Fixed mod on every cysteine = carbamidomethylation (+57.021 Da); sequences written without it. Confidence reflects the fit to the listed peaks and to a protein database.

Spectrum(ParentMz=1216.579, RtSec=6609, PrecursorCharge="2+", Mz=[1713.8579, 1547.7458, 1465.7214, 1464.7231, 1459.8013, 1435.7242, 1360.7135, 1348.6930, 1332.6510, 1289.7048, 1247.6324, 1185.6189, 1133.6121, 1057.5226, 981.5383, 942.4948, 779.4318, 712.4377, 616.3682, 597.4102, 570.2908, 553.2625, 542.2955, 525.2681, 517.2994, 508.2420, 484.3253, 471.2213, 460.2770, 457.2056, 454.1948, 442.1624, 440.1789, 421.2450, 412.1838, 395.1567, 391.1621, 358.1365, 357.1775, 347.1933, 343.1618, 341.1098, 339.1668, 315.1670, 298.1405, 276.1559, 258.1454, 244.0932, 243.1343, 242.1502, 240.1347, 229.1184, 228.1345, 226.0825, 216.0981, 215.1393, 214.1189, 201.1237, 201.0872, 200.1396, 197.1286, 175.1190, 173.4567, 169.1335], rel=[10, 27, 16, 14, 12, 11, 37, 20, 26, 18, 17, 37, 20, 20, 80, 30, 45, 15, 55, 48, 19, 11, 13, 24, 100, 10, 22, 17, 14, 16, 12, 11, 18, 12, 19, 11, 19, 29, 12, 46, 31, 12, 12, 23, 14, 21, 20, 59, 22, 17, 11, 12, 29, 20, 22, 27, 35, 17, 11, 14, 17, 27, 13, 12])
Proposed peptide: VNENLDSISQFQDYYVGLAEK (strong, 90%)
Share of listed intensity explained: 46%; Backbone bonds with an ion: 14 of 20; Protein match: peptidylprolyl isomerase (HMPREF0397_0661, D5RBS6); Position in protein: 281-301; Stretches of unproven order: V1-N2, D6-I8, S9-Q10, F11-Q12, E20-K21
Interpreted peaks: 517.2994 y5; 616.3682 y6; 347.1933 y3; 779.4318 y7; 214.1189 b2; 343.1618 b3; 942.4948 y8; 358.1365 internal-NEN; 1547.7458 y13; 1332.6510 y11; 315.1670 a3; 276.1559 y2; 258.1454 y2-18; 1057.5226 y9; 391.1621 internal-FQD; 570.2908 b5; 440.1789 b4-17; 242.1502 internal-GLA; 471.2213 internal-NENL; 457.2056 b4; 460.2770 y4; 542.2955 a5; 339.1668 internal-ENL-18; 357.1775 internal-ENL; 553.2625 b5-17; 442.1624 internal-DYY

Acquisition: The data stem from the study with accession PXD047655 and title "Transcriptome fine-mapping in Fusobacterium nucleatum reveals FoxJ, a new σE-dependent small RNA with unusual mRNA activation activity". The biological material was derived from Fusobacterium nucleatum subsp. nucleatum ATCC 23726. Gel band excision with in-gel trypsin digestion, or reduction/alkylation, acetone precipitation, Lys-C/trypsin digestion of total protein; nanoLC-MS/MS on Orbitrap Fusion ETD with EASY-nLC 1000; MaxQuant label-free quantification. Sample details: strain: ATCC 23726; material: cells; genome: NZ_CP028109.1. enzyme=trypsin. Note that the data were acquired on Orbitrap Fusion with HCD fragmentation.